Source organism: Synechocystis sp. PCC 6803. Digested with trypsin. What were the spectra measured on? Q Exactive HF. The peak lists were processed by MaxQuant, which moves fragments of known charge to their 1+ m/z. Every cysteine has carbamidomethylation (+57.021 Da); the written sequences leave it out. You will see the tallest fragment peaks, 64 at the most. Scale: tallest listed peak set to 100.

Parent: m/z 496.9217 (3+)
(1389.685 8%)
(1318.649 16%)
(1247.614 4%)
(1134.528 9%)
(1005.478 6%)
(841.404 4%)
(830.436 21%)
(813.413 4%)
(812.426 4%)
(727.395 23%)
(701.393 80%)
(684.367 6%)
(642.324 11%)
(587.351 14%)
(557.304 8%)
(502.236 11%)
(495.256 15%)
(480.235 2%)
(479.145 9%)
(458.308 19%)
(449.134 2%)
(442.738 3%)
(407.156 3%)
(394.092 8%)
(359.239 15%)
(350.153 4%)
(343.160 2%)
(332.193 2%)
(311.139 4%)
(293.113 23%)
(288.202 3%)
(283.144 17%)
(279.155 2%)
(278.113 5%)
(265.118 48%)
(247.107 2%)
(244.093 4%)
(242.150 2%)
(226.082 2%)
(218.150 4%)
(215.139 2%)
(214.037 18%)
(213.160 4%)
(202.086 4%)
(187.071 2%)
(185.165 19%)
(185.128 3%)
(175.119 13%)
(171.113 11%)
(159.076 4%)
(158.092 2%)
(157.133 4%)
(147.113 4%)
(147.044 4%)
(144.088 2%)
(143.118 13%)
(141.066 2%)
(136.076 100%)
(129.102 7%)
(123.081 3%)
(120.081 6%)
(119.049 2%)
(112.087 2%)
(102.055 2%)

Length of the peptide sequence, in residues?
Number of residues: 13.

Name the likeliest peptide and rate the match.
VAAIEYDPNRNAR (99%)

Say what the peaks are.
136.08 → imm(Y)
727.40 → y6
1318.65 → y11
175.12 → y1
143.12 → a2
171.11 → b2
1134.53 → y9
1389.69 → y12
1005.48 → y8
1247.61 → y10
841.40 → b8-18
242.15 → b3
102.06 → imm(E)
158.09 → y1-17
112.09 → imm(R-17)